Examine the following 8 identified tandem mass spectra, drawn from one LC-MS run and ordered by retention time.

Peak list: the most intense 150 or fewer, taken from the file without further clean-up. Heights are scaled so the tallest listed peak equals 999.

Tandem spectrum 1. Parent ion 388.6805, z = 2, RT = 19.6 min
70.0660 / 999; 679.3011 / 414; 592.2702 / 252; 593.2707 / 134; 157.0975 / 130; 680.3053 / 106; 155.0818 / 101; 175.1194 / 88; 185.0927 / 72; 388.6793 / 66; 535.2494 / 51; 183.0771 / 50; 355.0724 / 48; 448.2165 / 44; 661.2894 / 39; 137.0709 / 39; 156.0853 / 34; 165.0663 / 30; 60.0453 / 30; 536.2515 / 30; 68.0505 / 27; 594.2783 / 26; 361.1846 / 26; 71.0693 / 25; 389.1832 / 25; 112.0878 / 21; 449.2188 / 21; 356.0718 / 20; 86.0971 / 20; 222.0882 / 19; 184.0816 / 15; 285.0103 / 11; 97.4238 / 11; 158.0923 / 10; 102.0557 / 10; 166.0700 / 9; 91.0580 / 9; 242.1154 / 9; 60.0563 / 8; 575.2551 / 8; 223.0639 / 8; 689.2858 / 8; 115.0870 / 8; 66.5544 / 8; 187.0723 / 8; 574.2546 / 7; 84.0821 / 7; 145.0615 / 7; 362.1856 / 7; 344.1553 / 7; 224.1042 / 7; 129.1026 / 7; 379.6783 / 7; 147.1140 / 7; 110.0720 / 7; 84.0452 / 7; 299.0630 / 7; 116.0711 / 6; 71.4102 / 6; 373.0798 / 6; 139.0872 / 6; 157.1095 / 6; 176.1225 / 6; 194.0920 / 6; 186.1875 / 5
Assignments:
60.0453  imm S
70.0660  imm P
71.0693  imm P iso1
84.0452  imm E-H2O
102.0557  imm E
112.0878  imm R-NH3
145.0615  internal SG
157.0975  a2
157.1095  y1-H2O
158.0923  y1-NH3
175.1194  y1
176.1225  y1 iso1
185.0927  b2
187.0723  internal GE
224.1042  b3-H2O
242.1154  b3
344.1553  y3-NH3
361.1846  y3
362.1856  y3 iso1
379.6783  parent-H2O(2+)
388.6793  parent(2+)
389.1832  parent(2+) iso1
448.2165  y4
449.2188  y4 iso1
535.2494  y5
536.2515  y5 iso1
574.2546  y6-H2O
592.2702  y6
593.2707  y6 iso1
594.2783  y6 iso2
661.2894  y7-H2O
679.3011  y7
680.3053  y7 iso1
Leading candidate: PSGSSGER
Assignment confidence: confident
Alternatives: none
Calculated monoisotopic mass: 775.3460 Da
Explained intensity: 83%
Bond coverage: 6 of 7

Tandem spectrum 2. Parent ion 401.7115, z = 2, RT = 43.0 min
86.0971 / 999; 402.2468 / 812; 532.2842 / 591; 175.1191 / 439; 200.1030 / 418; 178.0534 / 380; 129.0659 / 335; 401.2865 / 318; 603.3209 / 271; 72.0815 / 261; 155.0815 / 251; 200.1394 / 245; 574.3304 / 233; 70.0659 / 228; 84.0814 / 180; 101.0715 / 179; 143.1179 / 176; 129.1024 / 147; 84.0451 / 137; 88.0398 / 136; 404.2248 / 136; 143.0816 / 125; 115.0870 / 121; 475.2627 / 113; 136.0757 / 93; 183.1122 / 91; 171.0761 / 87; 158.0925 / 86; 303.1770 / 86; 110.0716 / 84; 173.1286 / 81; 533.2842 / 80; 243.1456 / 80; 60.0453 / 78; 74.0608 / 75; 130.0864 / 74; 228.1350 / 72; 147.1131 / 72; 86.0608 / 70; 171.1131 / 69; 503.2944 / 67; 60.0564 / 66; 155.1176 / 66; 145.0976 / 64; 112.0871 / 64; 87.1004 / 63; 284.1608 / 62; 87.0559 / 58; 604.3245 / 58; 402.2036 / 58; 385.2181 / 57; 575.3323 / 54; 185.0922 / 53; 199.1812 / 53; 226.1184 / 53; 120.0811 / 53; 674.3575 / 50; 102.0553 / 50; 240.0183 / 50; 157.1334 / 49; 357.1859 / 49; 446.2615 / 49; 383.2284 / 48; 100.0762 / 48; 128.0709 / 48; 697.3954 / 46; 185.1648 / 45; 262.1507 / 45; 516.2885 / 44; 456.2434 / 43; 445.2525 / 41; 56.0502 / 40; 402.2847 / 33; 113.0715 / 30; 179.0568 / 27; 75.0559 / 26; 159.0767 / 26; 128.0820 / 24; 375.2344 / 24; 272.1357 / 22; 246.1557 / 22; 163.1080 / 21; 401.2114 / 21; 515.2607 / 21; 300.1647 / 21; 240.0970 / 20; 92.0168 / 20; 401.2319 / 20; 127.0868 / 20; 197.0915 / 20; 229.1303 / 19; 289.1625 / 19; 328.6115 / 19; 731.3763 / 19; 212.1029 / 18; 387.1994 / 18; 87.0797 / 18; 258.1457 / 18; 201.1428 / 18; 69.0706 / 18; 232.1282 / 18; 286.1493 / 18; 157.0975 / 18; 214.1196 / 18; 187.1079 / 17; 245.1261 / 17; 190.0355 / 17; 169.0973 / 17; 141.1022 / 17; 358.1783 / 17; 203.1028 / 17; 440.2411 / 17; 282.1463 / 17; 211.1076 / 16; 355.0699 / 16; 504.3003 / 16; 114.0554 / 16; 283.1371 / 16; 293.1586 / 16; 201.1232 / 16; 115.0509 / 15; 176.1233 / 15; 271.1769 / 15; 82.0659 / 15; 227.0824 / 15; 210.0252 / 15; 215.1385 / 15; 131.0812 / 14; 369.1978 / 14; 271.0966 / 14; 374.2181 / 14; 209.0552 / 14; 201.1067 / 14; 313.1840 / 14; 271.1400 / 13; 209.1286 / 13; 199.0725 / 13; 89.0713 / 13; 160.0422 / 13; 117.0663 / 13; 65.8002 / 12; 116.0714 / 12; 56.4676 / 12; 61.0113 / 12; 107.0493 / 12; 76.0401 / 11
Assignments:
74.0608  imm T
101.0715  a2
112.0871  imm R-NH3
129.0659  b2
158.0925  y1-NH3
175.1191  y1
176.1233  y1 iso1
200.1030  b3
201.1067  b3 iso1
229.1303  y2-NH3
243.1456  a4
246.1557  y2
271.1400  b4
286.1493  y3-NH3
293.1586  y7-H2O(2+)
303.1770  y3
357.1859  y9-H2O(2+)
387.1994  y4-NH3
404.2248  y4
475.2627  y5
515.2607  y6-NH3
532.2842  y6
533.2842  y6 iso1
603.3209  y7
604.3245  y7 iso1
674.3575  y8
731.3763  y9
Leading candidate: AGAAGATGAR
Assignment confidence: confident
Alternatives: none
Calculated monoisotopic mass: 801.4093 Da
Explained intensity: 29%
Bond coverage: 9 of 9

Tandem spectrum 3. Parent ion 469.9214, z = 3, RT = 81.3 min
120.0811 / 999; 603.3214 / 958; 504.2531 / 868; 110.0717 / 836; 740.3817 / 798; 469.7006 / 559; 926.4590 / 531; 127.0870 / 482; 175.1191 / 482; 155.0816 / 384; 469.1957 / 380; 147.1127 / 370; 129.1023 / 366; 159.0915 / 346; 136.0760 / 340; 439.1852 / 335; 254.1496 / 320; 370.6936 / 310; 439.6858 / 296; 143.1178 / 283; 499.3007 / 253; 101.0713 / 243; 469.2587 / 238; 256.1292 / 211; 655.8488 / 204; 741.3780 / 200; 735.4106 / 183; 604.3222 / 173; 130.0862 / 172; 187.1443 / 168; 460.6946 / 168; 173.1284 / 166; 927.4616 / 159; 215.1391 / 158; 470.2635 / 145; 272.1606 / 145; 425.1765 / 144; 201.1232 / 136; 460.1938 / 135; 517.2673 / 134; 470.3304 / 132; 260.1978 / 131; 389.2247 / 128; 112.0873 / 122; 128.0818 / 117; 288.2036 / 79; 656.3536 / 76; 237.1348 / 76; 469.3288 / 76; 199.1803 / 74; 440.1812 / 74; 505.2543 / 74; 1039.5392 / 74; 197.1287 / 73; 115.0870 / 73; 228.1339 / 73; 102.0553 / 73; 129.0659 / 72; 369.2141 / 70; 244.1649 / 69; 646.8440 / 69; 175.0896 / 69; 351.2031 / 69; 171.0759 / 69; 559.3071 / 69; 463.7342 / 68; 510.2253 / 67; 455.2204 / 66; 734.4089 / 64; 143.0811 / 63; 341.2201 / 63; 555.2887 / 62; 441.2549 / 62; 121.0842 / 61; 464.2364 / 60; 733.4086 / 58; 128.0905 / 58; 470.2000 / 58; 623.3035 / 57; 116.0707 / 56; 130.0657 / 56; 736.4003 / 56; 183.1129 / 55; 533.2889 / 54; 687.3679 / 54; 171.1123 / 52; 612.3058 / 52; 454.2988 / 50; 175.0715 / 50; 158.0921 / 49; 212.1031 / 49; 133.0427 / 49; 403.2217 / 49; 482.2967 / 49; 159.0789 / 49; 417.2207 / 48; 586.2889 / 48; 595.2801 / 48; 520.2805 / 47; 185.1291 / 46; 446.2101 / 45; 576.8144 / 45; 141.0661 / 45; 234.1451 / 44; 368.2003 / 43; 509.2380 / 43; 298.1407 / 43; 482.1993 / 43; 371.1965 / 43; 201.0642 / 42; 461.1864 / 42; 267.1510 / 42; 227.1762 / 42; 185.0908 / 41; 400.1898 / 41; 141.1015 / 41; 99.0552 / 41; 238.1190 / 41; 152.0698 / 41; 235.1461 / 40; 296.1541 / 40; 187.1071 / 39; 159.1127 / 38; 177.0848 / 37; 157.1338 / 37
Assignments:
101.0713  imm Q
110.0717  imm H
112.0873  imm R-NH3
127.0870  a2
128.0905  a2 iso1
155.0816  b2
158.0921  y1-NH3
159.0915  imm W
159.1127  internal VS-CO
175.1191  y1
187.1071  internal VS
187.1443  internal TL-CO
197.1287  internal TL-H2O
199.1803  internal LL-CO
215.1391  internal TL
227.1762  internal LL
228.1339  a3
237.1348  internal HV
238.1190  b3-H2O
254.1496  internal GTL-H2O
256.1292  b3
272.1606  internal GTL
341.2201  a4
351.2031  b4-H2O
369.2141  b4
370.6936  y6(2+)
371.1965  y6(2+) iso1
400.1898  y3-NH3
403.2217  b7(2+)
417.2207  y3
455.2204  y7-NH3(2+)
463.7342  y7(2+)
464.2364  y7(2+) iso1
482.2967  b5
504.2531  y4
505.2543  y4 iso1
520.2805  y8(2+)
576.8144  y9(2+)
586.2889  y5-NH3
603.3214  y5
604.3222  y5 iso1
646.8440  y11-H2O(2+)
655.8488  y11(2+)
656.3536  y11(2+) iso1
740.3817  y6
926.4590  y7
927.4616  y7 iso1
1039.5392  y8
Leading candidate: PGTLLWHVSNQR
Assignment confidence: confident
Alternatives: none
Calculated monoisotopic mass: 1406.7419 Da
Explained intensity: 51%
Bond coverage: 10 of 11

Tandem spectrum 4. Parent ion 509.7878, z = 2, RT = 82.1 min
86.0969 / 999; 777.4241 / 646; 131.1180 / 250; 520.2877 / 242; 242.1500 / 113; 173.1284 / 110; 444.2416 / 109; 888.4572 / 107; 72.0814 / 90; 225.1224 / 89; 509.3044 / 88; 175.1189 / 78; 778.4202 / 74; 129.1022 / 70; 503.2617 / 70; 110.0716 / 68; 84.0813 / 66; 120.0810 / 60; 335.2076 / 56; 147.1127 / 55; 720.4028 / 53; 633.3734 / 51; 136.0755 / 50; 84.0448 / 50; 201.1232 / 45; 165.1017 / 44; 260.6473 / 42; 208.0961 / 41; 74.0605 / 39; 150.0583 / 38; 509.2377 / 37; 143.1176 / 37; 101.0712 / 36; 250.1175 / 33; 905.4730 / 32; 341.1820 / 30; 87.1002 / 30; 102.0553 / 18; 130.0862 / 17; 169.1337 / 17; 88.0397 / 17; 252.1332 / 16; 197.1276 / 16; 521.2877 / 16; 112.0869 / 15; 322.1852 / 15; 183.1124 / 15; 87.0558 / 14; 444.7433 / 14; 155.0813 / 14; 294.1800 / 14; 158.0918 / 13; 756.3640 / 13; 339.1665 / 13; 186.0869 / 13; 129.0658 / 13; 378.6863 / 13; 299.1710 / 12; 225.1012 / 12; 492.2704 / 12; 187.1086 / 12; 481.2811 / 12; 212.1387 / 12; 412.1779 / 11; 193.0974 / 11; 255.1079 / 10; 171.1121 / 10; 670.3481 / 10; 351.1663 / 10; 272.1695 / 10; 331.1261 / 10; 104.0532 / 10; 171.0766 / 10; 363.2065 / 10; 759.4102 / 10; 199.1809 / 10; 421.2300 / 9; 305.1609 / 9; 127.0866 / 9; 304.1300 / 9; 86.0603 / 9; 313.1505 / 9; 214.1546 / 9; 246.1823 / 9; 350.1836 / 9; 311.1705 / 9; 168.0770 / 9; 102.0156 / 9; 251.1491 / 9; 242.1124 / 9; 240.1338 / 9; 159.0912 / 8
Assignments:
74.0605  imm T
84.0448  imm Q-NH3
86.0969  imm L/I
87.1002  imm L/I iso1
101.0712  imm Q
112.0869  imm R-NH3
120.0810  imm F
158.0918  y1-NH3
173.1284  internal SL-CO
175.1189  y1
183.1124  internal SL-H2O
186.0869  internal QG
201.1232  internal SL
214.1546  a2
225.1224  b2-NH3
242.1500  b2
252.1332  y4-NH3(2+)
260.6473  y4(2+)
299.1710  b3
305.1609  y2-NH3
322.1852  y2
444.2416  y8-H2O(2+)
444.7433  y8-H2O(2+) iso1
481.2811  b5-H2O
503.2617  y4-NH3
520.2877  y4
521.2877  y4 iso1
633.3734  y5
720.4028  y6
759.4102  y7-H2O
777.4241  y7
888.4572  y8-NH3
Leading candidate: LQGSLPTFR
Assignment confidence: confident
Alternatives: none
Calculated monoisotopic mass: 1017.5607 Da
Explained intensity: 66%
Bond coverage: 6 of 8

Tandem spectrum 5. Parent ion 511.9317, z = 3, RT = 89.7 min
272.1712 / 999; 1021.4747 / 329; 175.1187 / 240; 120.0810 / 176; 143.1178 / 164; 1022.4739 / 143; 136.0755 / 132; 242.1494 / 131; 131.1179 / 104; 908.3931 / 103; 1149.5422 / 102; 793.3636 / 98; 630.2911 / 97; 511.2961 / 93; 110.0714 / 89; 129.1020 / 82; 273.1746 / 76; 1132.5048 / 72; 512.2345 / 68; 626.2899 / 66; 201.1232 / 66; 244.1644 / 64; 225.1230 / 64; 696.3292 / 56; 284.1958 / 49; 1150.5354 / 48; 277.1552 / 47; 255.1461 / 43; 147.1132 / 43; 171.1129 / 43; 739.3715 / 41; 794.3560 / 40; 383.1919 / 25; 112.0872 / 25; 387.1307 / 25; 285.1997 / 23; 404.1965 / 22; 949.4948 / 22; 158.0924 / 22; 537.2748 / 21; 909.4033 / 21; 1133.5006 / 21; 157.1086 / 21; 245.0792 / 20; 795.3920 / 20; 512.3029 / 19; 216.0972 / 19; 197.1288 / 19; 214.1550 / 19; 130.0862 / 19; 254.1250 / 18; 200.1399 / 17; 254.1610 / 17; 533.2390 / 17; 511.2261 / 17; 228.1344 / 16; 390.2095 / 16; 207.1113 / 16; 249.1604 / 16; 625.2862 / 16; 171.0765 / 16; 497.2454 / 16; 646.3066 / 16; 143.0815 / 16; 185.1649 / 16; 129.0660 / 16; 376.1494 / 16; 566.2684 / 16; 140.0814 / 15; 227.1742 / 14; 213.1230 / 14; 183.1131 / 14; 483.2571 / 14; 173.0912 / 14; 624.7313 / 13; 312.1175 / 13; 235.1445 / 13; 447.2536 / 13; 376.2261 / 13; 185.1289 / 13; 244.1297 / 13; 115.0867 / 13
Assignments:
129.1020  y1-H2O
130.0862  y1-NH3
136.0755  imm Y
143.1178  a2
147.1132  y1
171.1129  b2
244.1644  y2
284.1958  b3
285.1997  b3 iso1
404.1965  y3
447.2536  b4
533.2390  y4
625.2862  y10(2+)
630.2911  y5
Leading candidate: AVLYVVEEPEC(cam)PK picked at isotope +1
Assignment confidence: fairly confident
Alternatives: none
Calculated monoisotopic mass: 1531.7592 Da
Explained intensity: 16%
Bond coverage: 8 of 12

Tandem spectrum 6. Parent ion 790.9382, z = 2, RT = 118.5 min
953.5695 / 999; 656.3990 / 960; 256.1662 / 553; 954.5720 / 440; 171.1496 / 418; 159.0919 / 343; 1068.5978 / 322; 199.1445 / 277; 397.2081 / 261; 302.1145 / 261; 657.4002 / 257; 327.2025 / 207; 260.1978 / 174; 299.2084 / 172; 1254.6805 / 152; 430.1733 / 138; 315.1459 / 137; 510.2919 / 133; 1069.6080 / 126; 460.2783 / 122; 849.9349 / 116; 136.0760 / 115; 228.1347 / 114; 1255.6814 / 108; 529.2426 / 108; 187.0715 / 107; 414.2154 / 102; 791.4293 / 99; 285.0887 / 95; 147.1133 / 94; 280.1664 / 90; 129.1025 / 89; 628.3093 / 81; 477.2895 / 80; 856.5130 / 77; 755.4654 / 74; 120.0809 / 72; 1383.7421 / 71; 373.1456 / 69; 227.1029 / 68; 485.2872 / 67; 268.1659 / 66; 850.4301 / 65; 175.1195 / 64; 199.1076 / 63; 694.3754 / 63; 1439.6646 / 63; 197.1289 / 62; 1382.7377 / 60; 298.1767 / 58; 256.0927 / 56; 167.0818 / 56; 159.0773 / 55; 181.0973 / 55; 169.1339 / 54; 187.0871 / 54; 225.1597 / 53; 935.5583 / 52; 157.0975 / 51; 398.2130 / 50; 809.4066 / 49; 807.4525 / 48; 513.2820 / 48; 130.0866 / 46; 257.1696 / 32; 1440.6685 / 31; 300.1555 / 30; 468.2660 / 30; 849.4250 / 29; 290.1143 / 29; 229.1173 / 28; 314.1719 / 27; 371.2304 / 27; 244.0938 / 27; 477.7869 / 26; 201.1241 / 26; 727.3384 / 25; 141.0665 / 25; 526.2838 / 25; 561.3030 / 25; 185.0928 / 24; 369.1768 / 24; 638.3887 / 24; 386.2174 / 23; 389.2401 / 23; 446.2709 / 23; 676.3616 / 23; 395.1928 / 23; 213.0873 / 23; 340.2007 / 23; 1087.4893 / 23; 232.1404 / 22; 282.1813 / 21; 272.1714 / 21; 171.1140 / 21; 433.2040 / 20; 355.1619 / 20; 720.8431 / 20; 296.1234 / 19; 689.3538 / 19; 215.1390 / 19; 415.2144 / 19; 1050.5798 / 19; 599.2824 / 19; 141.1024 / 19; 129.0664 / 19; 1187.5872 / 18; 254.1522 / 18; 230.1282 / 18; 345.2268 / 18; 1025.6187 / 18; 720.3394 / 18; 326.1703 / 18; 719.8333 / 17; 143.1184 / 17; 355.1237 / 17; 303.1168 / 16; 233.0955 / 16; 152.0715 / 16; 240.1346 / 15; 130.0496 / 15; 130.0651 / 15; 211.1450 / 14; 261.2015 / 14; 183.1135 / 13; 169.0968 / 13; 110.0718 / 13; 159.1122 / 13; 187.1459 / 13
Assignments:
129.0664  internal GA
129.1025  y1-H2O
130.0866  y1-NH3
143.1184  internal VA-CO
147.1133  y1
157.0975  internal VG
159.0919  imm W
169.1339  internal VP-CO
171.1140  internal VA
171.1496  a2
181.0973  internal PT-H2O
183.1135  internal TV-H2O
185.0928  internal DP-CO
197.1289  internal VP
199.1076  internal PT
199.1445  b2
201.1241  internal TV
213.0873  internal DP
228.1347  internal VGA
256.1662  b3
257.1696  b3 iso1
260.1978  y2
261.2015  y2 iso1
268.1659  internal PVA
280.1664  internal PTV-H2O
298.1767  internal PTV
299.2084  a4
300.1555  internal VAE
302.1145  internal WD
303.1168  internal WD iso1
314.1719  internal AEI
315.1459  internal GAW
327.2025  b4
371.2304  y3-H2O
389.2401  y3
397.2081  internal PVAE
398.2130  internal PVAE iso1
414.2154  internal VGAW
415.2144  internal VGAW iso1
430.1733  internal GAWD
460.2783  y4
477.2895  y9(2+)
477.7869  y9(2+) iso1
485.2872  a5
510.2919  internal PVAEI
513.2820  b5
526.2838  y10-NH3(2+)
628.3093  b6
638.3887  y6-H2O
656.3990  y6
657.4002  y6 iso1
755.4654  y7
856.5130  y8
935.5583  y9-H2O
953.5695  y9
954.5720  y9 iso1
1050.5798  y10-H2O
1068.5978  y10
1069.6080  y10 iso1
1254.6805  y11
1255.6814  y11 iso1
1382.7377  y13
1383.7421  y13 iso1
Leading candidate: VVGAWDPTVPVAEIK
Assignment confidence: confident
Alternatives: none
Calculated monoisotopic mass: 1579.8610 Da
Explained intensity: 78%
Bond coverage: 12 of 14

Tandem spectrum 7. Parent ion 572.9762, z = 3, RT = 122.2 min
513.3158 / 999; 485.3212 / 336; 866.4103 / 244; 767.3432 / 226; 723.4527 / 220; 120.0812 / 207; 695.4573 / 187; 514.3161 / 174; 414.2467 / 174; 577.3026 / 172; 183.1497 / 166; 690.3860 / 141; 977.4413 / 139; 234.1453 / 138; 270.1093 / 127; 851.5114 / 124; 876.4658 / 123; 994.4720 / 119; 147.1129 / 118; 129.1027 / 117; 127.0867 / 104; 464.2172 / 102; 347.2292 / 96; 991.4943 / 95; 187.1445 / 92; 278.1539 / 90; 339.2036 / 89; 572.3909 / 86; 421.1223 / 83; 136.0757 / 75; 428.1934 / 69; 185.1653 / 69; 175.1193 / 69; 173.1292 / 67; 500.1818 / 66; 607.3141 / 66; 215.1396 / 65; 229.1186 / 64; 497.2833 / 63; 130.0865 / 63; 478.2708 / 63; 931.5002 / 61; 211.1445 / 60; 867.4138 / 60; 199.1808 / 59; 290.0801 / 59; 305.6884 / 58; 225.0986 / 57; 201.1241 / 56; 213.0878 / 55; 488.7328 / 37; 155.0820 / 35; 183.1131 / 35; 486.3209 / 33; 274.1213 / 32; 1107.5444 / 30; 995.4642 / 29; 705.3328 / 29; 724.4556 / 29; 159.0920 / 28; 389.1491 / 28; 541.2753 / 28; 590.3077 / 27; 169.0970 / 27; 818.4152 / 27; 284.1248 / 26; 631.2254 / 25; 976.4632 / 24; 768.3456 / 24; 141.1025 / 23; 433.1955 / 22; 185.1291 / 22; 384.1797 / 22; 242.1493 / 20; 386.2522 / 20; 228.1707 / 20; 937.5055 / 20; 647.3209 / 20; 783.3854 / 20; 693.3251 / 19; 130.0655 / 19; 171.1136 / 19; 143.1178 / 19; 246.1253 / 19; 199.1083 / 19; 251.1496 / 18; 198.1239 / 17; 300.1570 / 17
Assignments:
129.1027  y1-H2O
130.0865  y1-NH3
143.1178  internal GL-CO
147.1129  y1
171.1136  internal GL
173.1292  internal LS-CO
183.1131  internal LS-H2O
183.1497  internal PI-CO
201.1241  internal LS
211.1445  internal PI
234.1453  y2
242.1493  internal IQ
290.0801  internal C(cam)E
305.6884  b6(2+)
339.2036  internal PIQ
347.2292  y3
384.1797  y6(2+)
386.2522  a4
389.1491  internal VC(cam)E
414.2467  b4
421.1223  internal C(cam)EM
478.2708  y4
485.3212  a5
486.3209  a5 iso1
488.7328  y8-H2O(2+)
513.3158  b5
514.3161  b5 iso1
607.3141  y5
695.4573  a7
723.4527  b7
724.4556  b7 iso1
767.3432  y6
768.3456  y6 iso1
851.5114  b8
866.4103  y7
867.4138  y7 iso1
976.4632  y8-H2O
977.4413  y8-NH3
994.4720  y8
Leading candidate: RSGLVPIQVC(cam)EMLSK
Assignment confidence: confident
Alternatives: none
Calculated monoisotopic mass: 1715.9062 Da
Explained intensity: 63%
Bond coverage: 11 of 14

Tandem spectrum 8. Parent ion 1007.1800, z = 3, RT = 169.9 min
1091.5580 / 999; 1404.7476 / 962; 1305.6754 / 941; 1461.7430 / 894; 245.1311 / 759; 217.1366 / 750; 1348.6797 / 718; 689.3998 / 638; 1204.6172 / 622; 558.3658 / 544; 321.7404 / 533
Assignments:
217.1366  a2
245.1311  b2
558.3658  y5
689.3998  y6
1091.5580  y9
1204.6172  y10
1305.6754  y11
1404.7476  y12
Leading candidate: MLLADQGQSWKEEVVTIDTWMQGLLK
Assignment confidence: fairly confident
Alternatives: none
Calculated monoisotopic mass: 3018.5195 Da
Explained intensity: 74%
Bond coverage: 7 of 25

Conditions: Organism: Mus musculus. The study examines early vascular remodeling after arteriovenous fistula (AVF) creation in mice. Inferior vena cava tissue was collected at postoperative day 7 from AVF and sham-operated male mice and profiled by proteomics to find differentially expressed proteins and pathways. Recorded for this sample: material: inferior vena cava tissue; time: postoperative day 7. Digestion was done with trypsin. The peptides were measured on Q Exactive HF.